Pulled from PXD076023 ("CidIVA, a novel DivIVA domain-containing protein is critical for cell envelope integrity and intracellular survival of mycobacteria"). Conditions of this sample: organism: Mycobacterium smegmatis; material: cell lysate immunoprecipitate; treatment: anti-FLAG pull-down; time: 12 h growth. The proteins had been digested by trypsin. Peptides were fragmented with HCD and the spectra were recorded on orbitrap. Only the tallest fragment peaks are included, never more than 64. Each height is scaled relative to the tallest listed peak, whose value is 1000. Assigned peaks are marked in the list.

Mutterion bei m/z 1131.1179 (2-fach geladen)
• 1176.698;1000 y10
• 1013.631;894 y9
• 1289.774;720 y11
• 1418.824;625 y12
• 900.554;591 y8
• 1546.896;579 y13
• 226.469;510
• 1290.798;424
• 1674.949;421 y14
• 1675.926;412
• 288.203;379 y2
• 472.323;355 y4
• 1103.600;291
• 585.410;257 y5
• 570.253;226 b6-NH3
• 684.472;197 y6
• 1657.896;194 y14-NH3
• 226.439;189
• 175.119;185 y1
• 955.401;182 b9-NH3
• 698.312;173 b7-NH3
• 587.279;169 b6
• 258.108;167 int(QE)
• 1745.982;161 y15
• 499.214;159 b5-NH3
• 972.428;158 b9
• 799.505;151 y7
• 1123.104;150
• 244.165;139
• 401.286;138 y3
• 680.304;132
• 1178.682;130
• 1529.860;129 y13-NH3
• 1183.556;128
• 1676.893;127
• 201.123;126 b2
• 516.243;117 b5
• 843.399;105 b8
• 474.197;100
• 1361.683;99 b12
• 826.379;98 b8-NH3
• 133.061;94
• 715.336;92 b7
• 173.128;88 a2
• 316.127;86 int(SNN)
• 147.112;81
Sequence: LSSNNAQQELYLTDVIAILR (confidence 0.90)
Molecular formula: C99H165N27O33; Calculated monoisotopic mass: 2260.2063 Da; Error: +6.6 ppm; Intensity explained: 76%; Backbone bonds with an ion: 16 of 19; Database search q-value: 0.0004; Stretches of unproven order: L1-S2, S3-N5